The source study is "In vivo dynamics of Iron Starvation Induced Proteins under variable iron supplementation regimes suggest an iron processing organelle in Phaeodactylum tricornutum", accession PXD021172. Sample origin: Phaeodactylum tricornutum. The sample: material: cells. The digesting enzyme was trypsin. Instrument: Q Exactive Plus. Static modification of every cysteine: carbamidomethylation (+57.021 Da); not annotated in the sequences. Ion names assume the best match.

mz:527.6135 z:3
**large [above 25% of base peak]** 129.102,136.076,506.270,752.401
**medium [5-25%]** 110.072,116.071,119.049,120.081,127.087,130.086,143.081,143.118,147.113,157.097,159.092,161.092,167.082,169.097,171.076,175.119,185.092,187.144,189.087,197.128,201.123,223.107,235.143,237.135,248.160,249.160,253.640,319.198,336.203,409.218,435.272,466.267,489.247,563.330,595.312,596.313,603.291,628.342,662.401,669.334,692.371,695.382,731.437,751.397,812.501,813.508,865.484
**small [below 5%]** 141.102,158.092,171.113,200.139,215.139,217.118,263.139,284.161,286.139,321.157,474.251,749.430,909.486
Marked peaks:
175.119 → y1
409.218 → y3
506.270 → y4
253.640 → y4^2
669.334 → y5
336.203 → b3
435.272 → b4
563.330 → b6
662.401 → b7
749.430 → b8
158.092 → y1-NH3
321.157 → y2-NH3
489.247 → y4-NH3
129.102 → int. GV-CO
141.102 → int. PA-CO
143.118 → int. VA-CO
157.097 → int. GV
169.097 → int. PA
171.113 → int. VA
237.135 → int. VH
110.072 → imm. H
136.076 → imm. Y
Candidate: VVHVAGVSYYPAYR
Est. probability: 99%
PTMs: none
Elemental formula: C75H109N19O19
Intensity explained: 50%
Bond coverage: 9 of 13
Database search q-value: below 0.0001
Precursor neutral mass: 1579.819 Da